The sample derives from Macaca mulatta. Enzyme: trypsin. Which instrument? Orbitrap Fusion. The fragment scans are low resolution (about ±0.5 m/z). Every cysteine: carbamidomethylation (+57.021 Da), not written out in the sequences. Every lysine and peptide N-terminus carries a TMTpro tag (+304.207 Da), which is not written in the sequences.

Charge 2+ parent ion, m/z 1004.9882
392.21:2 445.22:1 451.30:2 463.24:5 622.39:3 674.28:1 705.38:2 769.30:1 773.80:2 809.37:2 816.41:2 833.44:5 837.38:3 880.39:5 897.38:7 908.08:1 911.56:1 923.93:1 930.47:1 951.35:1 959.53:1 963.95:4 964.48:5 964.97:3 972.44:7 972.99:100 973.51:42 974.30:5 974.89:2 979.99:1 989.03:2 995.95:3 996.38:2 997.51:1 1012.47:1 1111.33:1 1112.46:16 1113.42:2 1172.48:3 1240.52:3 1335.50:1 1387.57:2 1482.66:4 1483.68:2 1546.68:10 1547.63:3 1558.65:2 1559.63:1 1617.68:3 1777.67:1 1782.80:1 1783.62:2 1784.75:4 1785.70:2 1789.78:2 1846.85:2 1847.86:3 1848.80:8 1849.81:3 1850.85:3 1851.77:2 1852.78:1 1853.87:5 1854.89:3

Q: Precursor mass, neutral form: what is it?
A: M = (m/z − 1.00728) × 2 = 2007.962 Da.

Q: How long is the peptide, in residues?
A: Residue count: 12.

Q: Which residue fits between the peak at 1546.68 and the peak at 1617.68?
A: The match is alanine (A): gap 71.00, residue mass 71.04.

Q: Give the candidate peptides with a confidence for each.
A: SAPNYCDQM[Oxidation]GNK [very high]

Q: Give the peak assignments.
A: 392.21 (b1), 445.22 (b2-H2O), 451.30 (y1), 463.24 (b2), 622.39 (y3), 837.38 (b5), 880.39 (y5-NH3), 897.38 (y5), 995.95 (precursor-H2O++), 1112.46 (b7), 1113.42 (b7 13C), 1172.48 (y7), 1240.52 (b8), 1387.57 (b9), 1546.68 (y10), 1547.63 (y10 13C), 1558.65 (b11), 1559.63 (b11 13C), 1617.68 (y11)

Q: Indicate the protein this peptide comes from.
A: Serine/threonine-protein phosphatase (PPP5C, F6Z8L2), residues 447 to 458 (other genes whose proteins hold it: 1).

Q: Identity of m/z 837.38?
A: The ion at m/z 837.38 is b5, corresponding to the first 5 residues (SAPNY), charge 1+.

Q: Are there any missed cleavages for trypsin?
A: None were missed.

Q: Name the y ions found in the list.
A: y1, y3, y5, y7, y10 and y11.